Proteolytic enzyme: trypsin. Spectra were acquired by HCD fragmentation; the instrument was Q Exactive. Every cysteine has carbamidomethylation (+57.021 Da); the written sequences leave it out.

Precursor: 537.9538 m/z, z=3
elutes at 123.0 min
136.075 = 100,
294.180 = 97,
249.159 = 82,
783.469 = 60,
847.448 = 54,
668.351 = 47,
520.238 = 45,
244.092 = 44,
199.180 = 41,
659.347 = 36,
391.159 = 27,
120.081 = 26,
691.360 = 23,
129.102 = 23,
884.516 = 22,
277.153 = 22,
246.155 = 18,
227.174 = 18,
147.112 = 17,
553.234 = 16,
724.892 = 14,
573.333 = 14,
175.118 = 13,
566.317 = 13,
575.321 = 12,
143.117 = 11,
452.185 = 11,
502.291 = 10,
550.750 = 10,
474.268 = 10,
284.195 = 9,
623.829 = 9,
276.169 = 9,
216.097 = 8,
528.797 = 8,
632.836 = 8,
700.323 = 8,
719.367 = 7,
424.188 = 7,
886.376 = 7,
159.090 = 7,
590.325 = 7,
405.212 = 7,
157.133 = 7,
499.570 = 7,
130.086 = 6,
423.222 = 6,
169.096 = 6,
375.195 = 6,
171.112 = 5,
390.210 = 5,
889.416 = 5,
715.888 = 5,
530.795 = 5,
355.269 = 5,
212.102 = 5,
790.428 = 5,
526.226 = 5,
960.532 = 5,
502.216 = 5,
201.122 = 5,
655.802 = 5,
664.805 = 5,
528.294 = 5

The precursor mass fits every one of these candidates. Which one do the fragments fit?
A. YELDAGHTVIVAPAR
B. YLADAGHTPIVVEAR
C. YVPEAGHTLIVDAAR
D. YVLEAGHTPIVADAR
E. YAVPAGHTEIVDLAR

Option: B; peptide: YLADAGHTPIVVEAR.

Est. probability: 99%
Peak labels:
136.075,immonium Y
175.118,y1
244.092,int. DAG
246.155,y2
249.159,a2
277.153,b2
375.195,y3
474.268,y4
502.291,y9-H2O++
530.795,y10-H2O++
566.317,y11-H2O++
573.333,y5
575.321,y11++
623.829,y12-H2O++
632.836,y12++
659.347,y13-H2O++
668.351,y13++
715.888,y14-H2O++
719.367,b14++
724.892,y14++
783.469,y7
884.516,y8
Probably mixed in: LLGVSSEQLK, charge 2, m/z 537.31; its peaks: y1 147.112, b2 227.174, b3 284.195, y6 691.360, y7 790.428, y8 847.448, y9 960.532